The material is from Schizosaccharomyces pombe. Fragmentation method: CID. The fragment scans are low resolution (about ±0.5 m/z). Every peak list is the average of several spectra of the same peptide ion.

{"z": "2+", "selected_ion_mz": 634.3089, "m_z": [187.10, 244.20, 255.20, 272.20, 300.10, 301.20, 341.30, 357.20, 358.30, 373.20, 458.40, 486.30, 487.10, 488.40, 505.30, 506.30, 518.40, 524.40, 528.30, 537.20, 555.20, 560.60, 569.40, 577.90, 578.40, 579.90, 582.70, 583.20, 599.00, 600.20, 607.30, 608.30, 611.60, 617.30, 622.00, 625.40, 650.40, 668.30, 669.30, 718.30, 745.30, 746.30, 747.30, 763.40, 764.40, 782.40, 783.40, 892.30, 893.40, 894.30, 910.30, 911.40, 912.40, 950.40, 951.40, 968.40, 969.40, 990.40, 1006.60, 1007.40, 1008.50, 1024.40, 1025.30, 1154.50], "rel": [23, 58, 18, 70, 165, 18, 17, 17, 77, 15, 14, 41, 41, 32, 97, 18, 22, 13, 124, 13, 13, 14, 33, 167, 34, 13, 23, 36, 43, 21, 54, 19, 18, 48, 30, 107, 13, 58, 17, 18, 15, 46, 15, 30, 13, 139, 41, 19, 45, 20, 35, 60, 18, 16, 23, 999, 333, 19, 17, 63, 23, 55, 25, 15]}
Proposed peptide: LWGENYFNPK [99%]
Mods: none | Molecular formula: C61H82N14O16 | Theoretical neutral mass: 1266.6033 Da | Explained intensity: 75% | Backbone bonds with an ion: 8 of 9 | Source protein: Elongation factor 2 (eft201, O14460) | Residues: 244-253 | Protein's organism: Schizosaccharomyces pombe
Interpreted peaks: y2 = 244.20 | y3 = 358.30 | y4 = 505.30 | y5 = 668.30 | y6 = 782.40 | y7 = 911.40 | y8 = 968.40 | y9 2+ = 577.90 | b2 = 300.10 | b4 = 486.30 | b6 = 763.40 | b7 = 910.30 | b8 = 1024.40 | y8-NH3 = 951.40 | b5-NH3 = 583.20 | b6-NH3 = 746.30 | b8-NH3 = 1007.40 | a2 = 272.20 | parent-H2O 2+ = 625.40 | y4 M+1 = 506.30 | y5 M+1 = 669.30 | b6-NH3 M+1 = 747.30 | y6 M+1 = 783.40 | y7 M+1 = 912.40 | y8 M+1 = 969.40 | b8-NH3 M+1 = 1008.50 | b8 M+1 = 1025.30